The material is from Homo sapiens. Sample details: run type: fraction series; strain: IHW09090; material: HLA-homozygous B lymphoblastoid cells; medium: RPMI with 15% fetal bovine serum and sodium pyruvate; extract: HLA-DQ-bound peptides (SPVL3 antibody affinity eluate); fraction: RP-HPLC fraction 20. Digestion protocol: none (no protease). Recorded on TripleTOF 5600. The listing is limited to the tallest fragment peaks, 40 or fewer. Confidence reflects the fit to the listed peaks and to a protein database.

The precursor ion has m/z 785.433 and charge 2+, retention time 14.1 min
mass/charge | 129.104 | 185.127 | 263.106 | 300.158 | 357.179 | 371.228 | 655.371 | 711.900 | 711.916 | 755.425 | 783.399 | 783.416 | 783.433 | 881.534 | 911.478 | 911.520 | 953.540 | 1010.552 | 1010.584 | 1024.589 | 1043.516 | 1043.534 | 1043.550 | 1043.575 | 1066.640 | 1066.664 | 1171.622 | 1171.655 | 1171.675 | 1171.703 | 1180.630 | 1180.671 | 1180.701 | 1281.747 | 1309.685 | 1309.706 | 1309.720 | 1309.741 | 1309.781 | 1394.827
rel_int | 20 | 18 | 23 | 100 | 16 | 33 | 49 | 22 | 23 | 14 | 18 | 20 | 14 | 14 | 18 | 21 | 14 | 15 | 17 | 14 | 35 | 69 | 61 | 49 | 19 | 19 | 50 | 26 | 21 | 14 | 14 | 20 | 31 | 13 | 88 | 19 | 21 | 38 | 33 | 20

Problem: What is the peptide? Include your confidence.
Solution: LADVKGARAALNEIE - firm, 99%

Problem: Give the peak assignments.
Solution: 1043.550: y10, 1171.655: y11, 185.127: b2, 300.158: b3, 655.371: b7, 953.540: b10, 1066.640: b11, 1180.671: b12, 1309.720: b13, 711.900: b14^2

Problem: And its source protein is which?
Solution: Syntaxin-11 (STX11, O75558), residues 194 to 208.

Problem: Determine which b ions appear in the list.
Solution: b2, b3, b7, b10, b11, b12, b13 and b14.

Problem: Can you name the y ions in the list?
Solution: y10 and y11.

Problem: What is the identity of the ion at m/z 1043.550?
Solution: m/z: 1043.550 | Ion: y10 | Description: the last 10 residues (GARAALNEIE), charge 1+